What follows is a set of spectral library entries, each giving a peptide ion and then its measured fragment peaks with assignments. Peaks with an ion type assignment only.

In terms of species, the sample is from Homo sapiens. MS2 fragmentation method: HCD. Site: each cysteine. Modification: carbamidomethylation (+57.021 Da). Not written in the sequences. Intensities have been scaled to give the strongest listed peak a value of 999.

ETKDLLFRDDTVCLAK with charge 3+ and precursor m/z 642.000
133.043 773 "C(cam) immonium"
147.113 999 "y1"
200.139 167 "y2-H2O"
201.124 201 "y2-NH3"
203.103 208 "a2"
212.139 80 "int. TK-H2O"
213.087 148 "b2-H2O"
218.150 876 "y2"
229.119 105 "int. DL"
230.150 150 "int. TK"
231.098 62 "b2"
244.129 61 "int. KD"
246.127 210 "int. CL-CO"
274.122 151 "int. CL"
331.234 213 "y3"
341.183 54 "b3-H2O"
342.203 56 "int. DLL"
456.209 447 "b4-H2O"
474.221 58 "b4"
491.265 235 "y4"
539.274 59 "y9^2+"
565.304 91 "y14^3+"
569.294 180 "b5-H2O"
608.304 132 "b10-H2O^2+"
612.806 215 "y10^2+"
635.997 406 "precursor-H2O^3+"
658.827 199 "b11-H2O^2+"
667.835 58 "b11^2+"
668.337 86 "b11^2+ isotope"
669.348 308 "y11^2+"
691.382 134 "y6"
708.363 123 "b12-H2O^2+"
717.373 112 "b12^2+"
725.890 422 "y12^2+"
774.889 105 "y13-NH3^2+"
783.404 790 "y13^2+"
806.412 50 "y7"
921.439 61 "y8"
1207.580 61 "y10-NH3"
1215.603 53 "b10-H2O"
1316.654 60 "b11-H2O"
1320.661 76 "y11-NH3"
1415.716 90 "b12-H2O"
Estimated confidence: confident

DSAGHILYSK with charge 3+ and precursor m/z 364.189
84.081 578 "K-NH3 immonium"
86.097 999 "L/I immonium"
88.040 798 "a1"
101.107 55 "K immonium"
110.072 379 "H immonium"
129.102 443 "y1-H2O"
130.086 255 "y1-NH3"
131.081 55 "int. SA-CO"
136.076 215 "Y immonium"
147.113 326 "y1"
159.077 73 "int. SA"
175.071 719 "a2"
185.056 83 "b2-H2O"
195.088 295 "int. GH"
203.066 175 "b2"
216.134 76 "y2-H2O"
227.177 50 "int. IL"
234.144 446 "y2"
266.125 259 "int. AGH"
308.172 74 "int. GHI"
379.210 98 "int. AGHI"
380.720 326 "y6^2+"
397.209 310 "y3"
409.230 516 "y7^2+"
444.752 346 "y8^2+"
510.291 330 "y4"
623.375 338 "y5"
Estimated confidence: confident

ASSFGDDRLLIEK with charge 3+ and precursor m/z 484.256
102.055 104 "E immonium"
120.081 481 "F immonium"
129.102 398 "y1-H2O"
130.086 309 "y1-NH3"
131.081 580 "a2"
141.065 86 "b2-H2O"
147.076 68 "int. SS-CO"
147.112 589 "y1"
159.076 480 "b2"
175.071 54 "int. SS"
207.112 482 "int. SF-CO"
215.138 65 "int. IE-CO"
217.096 43 "int. SF-H2O"
228.097 121 "b3-H2O"
235.106 82 "int. SF"
243.133 21 "int. IE"
258.144 378 "y2-H2O"
276.154 331 "y2"
386.254 55 "y6^2+"
389.239 115 "y3"
402.552 20 "y10^3+"
443.770 516 "y7^2+"
501.283 70 "y8^2+"
502.319 40 "y4"
529.794 836 "y9^2+"
603.327 772 "y10^2+"
637.839 69 "y11-H2O^2+"
638.331 39 "y11-NH3^2+"
646.843 999 "y11^2+"
681.351 91 "y12-H2O^2+"
690.359 454 "y12^2+"
771.505 55 "y6"
1058.577 217 "y9"
Estimated confidence: confident

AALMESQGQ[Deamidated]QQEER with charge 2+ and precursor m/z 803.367
115.087 31 "a2"
143.082 143 "b2"
175.119 234 "y1"
217.137 75 "int. LM-CO"
233.095 29 "int. ME-CO"
245.131 91 "int. LM"
256.166 802 "b3"
261.091 172 "int. ME"
304.160 165 "y2"
359.209 31 "a4"
374.174 117 "int. LME"
387.205 136 "b4"
433.204 143 "y3"
488.250 98 "a5"
516.247 143 "b5"
561.260 133 "y4"
603.280 31 "b6"
666.773 28 "y11-H2O^2+"
667.272 38 "y11-NH3^2+"
675.776 127 "y11^2+"
689.315 150 "y5"
713.321 30 "b7-H2O"
723.809 25 "y12-NH3^2+"
731.328 31 "b7"
732.324 33 "y12^2+"
794.355 116 "precursor-H2O^2+"
794.833 40 "precursor-NH3^2+"
818.366 140 "y6"
875.385 909 "y7"
986.413 80 "y8-NH3"
1003.446 326 "y8"
1072.452 32 "y9-H2O"
1073.443 98 "y9-NH3"
1090.478 999 "y9"
1201.495 121 "y10-H2O"
1219.522 726 "y10"
1333.536 25 "y11-NH3"
1350.568 373 "y11"
Estimated confidence: fairly confident

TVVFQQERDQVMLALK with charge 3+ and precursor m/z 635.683
147.113 141 "y1"
157.134 45 "int. LA-CO"
173.129 999 "a2"
183.112 34 "b2-H2O"
185.128 38 "int. LA"
201.124 558 "b2"
219.150 56 "int. VF-CO"
228.135 53 "int. QV"
247.145 27 "int. VF"
260.197 88 "y2"
300.192 61 "b3"
331.234 70 "y3"
444.320 28 "y4"
575.360 36 "y5"
665.857 78 "y11^2+"
721.379 42 "y12-NH3^2+"
729.891 141 "y12^2+"
803.424 427 "y13^2+"
844.447 33 "y14-NH3^2+"
852.959 885 "y14^2+"
902.491 33 "y15^2+"
Estimated confidence: confident